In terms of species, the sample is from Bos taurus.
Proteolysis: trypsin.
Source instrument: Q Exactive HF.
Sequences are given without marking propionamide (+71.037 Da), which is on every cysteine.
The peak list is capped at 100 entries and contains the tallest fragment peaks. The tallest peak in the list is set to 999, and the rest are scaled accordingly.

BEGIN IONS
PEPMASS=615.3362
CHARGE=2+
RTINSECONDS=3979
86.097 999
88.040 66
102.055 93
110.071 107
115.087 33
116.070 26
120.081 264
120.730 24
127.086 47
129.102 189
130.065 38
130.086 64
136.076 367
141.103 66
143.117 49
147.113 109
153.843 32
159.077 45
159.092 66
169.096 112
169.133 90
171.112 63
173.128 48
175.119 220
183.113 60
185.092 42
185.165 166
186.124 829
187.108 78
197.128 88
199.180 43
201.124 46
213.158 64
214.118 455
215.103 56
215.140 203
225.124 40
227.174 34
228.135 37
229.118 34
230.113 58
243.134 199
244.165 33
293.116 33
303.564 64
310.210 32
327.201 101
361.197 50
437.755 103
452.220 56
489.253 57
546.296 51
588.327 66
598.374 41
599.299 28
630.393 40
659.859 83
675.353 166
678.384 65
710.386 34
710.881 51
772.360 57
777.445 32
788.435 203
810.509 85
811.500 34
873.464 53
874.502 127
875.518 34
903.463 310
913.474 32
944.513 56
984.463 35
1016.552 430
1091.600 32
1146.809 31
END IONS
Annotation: 175.119 is y1 +R | 361.197 is y2 +W | 489.253 is y3 +Q | 588.327 is y4 +V | 675.353 is y5 +S | 788.435 is y6 +L | 903.463 is y7 +D | 1016.552 is y8 +L | 214.118 is b2 +NV | 327.201 is b3 +L | 186.124 is a2 | 169.096 is int. SV-H2O | 173.128 is int. LS-CO | 183.113 is int. LS-H2O | 185.165 is int. VL-CO | 187.108 is int. SV | 201.124 is int. LS | 213.158 is int. VL | 228.135 is int. VQ | 229.118 is int. LD | 86.097 is immonium L/I | 88.040 is immonium D | 159.092 is immonium W
Candidate: NVLDLSVQWR (confidence 99%)
Molecular formula: C55H88N16O16 | Monoisotopic mass: 1228.6564 Da | Error: +1.2 ppm | Share of listed intensity explained: 55% | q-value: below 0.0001 | Organism: Bos taurus | Neutral mass: 1228.658 Da | Order not shown by the fragments: N1-V2